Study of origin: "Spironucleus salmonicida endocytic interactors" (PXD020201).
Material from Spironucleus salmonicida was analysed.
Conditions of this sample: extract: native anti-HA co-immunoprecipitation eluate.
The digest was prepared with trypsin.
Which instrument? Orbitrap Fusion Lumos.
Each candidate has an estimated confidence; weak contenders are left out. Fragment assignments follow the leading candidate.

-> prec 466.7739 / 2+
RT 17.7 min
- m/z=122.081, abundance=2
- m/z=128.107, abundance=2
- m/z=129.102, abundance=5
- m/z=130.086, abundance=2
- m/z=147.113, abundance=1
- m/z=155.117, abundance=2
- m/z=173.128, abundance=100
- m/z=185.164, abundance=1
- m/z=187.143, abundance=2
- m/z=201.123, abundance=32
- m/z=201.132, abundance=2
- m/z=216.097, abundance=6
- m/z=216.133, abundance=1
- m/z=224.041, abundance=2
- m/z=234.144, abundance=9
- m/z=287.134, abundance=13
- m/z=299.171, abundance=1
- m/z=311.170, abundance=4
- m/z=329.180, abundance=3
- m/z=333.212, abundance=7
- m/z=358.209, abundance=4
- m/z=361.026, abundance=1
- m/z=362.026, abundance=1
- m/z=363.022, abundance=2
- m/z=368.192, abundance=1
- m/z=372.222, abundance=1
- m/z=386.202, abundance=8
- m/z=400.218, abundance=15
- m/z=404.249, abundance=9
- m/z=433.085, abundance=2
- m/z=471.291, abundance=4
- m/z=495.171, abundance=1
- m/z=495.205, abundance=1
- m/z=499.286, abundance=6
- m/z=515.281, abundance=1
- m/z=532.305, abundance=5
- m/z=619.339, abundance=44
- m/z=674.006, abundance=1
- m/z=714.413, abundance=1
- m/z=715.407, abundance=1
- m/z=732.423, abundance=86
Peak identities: 147.113 = y1 +K, 234.144 = y2 +S, 333.212 = y3 +V, 404.249 = y4 +A, 532.305 = y5 +Q, 619.339 = y6 +S, 732.423 = y7 +I, 201.123 = b2 +TV, 129.102 = y1-H2O, 130.086 = y1-NH3, 216.133 = y2-H2O, 515.281 = y5-NH3, 714.413 = y7-H2O, 173.128 = a2, 216.097 = int SQ, 287.134 = int SQA, 299.171 = int QAV, 311.170 = int ISQ-H2O, 329.180 = int ISQ, 386.202 = int SQAV, 400.218 = int ISQA
Possible sequences:
- TVISQAVSK (confident)
Chemical formula: C40H73N11O14 | Calculated mass: 931.5338 Da | Precursor error: -0.6 ppm | Backbone bonds with an ion: 7 of 8 | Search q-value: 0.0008 | From protein: H(+)-transporting two-sector ATPase (SS50377_11106, V6LVP9) | Residues: 264-272 | Organism: Spironucleus salmonicida | Precursor neutral mass: 931.533 Da | Order taken from the database: T1-V2